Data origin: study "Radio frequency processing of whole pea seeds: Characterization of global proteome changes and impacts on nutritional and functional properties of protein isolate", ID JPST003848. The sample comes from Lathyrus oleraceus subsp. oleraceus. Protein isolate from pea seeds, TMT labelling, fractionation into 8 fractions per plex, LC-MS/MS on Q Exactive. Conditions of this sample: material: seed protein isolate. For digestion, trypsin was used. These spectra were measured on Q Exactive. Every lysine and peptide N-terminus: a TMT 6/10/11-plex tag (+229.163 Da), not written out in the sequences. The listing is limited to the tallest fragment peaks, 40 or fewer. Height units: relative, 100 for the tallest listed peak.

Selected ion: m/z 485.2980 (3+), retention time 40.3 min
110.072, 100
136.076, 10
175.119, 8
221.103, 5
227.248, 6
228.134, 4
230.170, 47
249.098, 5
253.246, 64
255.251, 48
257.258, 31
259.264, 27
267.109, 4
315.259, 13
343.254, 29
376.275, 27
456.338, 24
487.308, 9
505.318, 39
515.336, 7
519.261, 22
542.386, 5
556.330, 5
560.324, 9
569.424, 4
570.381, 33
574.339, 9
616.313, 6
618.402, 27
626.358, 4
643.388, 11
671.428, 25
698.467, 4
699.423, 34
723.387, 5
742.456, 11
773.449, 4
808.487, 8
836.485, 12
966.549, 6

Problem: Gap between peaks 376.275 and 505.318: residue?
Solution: Gap: 129.043 | Match: glutamate (E) | Residue mass: 129.043

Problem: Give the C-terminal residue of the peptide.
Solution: K = lysine.

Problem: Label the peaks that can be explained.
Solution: 376.275 -> y1 | 505.318 -> y2 | 618.402 -> y3 | 343.254 -> b1 | 456.338 -> b2 | 570.381 -> b3 | 699.423 -> b4 | 836.485 -> b5 | 487.308 -> y2-18 | 315.259 -> a1 | 542.386 -> a3 | 671.428 -> a4 | 808.487 -> a5 | 228.134 -> int. IN | 249.098 -> int. EH-18 | 267.109 -> int. EH | 110.072 -> Imm-H | 230.170 -> whole tag

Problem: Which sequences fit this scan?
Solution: IINEHLEK [very strong]

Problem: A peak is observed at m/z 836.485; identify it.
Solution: The peak at m/z 836.485 comes from b5, that is, the first 5 residues (IINEH), charge 1+.